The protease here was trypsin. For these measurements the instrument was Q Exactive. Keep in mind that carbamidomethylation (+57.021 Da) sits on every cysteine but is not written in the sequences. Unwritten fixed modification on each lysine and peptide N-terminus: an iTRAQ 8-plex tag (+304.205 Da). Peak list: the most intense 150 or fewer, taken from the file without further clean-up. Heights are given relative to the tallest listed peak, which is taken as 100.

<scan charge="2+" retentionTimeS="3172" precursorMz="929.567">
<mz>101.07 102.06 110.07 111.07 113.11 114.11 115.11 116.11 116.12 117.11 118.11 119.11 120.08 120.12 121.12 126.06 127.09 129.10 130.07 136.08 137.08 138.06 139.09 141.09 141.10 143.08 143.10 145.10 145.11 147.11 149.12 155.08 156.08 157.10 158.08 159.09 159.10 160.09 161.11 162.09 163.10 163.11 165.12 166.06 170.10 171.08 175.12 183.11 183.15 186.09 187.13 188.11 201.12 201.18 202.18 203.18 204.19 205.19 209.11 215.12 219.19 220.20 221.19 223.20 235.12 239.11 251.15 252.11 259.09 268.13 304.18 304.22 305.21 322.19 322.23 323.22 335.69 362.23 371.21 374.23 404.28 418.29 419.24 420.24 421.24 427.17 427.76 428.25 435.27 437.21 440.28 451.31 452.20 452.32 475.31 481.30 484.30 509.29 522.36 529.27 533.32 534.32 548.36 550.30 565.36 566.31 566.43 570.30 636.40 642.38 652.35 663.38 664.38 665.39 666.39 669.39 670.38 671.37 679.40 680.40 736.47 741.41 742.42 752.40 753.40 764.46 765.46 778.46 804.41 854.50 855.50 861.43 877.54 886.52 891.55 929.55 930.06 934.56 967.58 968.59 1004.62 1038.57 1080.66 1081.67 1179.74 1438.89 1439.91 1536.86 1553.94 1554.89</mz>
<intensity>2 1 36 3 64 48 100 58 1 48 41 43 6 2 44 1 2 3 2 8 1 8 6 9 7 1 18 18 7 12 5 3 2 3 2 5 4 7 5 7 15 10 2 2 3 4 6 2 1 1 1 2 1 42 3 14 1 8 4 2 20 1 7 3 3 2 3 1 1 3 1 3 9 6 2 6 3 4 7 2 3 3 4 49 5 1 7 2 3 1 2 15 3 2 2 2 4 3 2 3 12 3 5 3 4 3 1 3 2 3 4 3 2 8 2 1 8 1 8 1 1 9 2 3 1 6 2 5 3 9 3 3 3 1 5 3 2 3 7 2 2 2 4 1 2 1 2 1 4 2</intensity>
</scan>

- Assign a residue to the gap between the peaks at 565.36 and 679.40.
  A residue mass of 114.04, that of asparagine (N), matches the observed gap of 114.04.

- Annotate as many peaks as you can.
  115.11 [reporter] | 113.11 [reporter] | 116.11 [reporter] | 420.24 [b(1)] | 117.11 [reporter] | 114.11 [reporter] | 121.12 [reporter] | 119.11 [reporter] | 118.11 [reporter] | 110.07 [H immonium] | 451.31 [y(1)] | 533.32 [b(2)] | 741.41 [b(4)] | 305.21 [whole tag] | 854.50 [b(5)] | 679.40 [y(3)] | 670.38 [b(3)] | 427.76 [b(5)++] | 967.58 [b(6)] | 322.19 [internal LHA] | 891.55 [y(5)] | 421.24 [b(1) M+1] | 778.46 [y(4)] | 484.30 [b(6)++] | 565.36 [y(2)] | 419.24 [b(5)-NH3++] | 1080.66 [b(7)] | 855.50 [b(5) M+1] | 435.27 [internal LHAL] | 642.38 [a(3)] | 534.32 [b(2) M+1] | 111.07 [H immonium M+1] | 742.42 [b(4) M+1] | 428.25 [b(5)++ M+1] | 968.59 [b(6) M+1] | 1179.74 [b(8)] | 452.32 [y(1) M+1] | 120.12 [reporter] | 116.12 [reporter] | 1438.89 [y(10)] | 1081.67 [b(7) M+1]

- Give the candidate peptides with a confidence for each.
  N[Deamidated]LHALILVNNK, probability 99%

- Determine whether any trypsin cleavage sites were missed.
  Missed sites: 0.

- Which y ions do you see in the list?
  y1, y2, y3, y4, y5 and y10.

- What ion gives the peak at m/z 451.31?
  At m/z 451.31: y(1), corresponding to the last residue (K), charge 1+.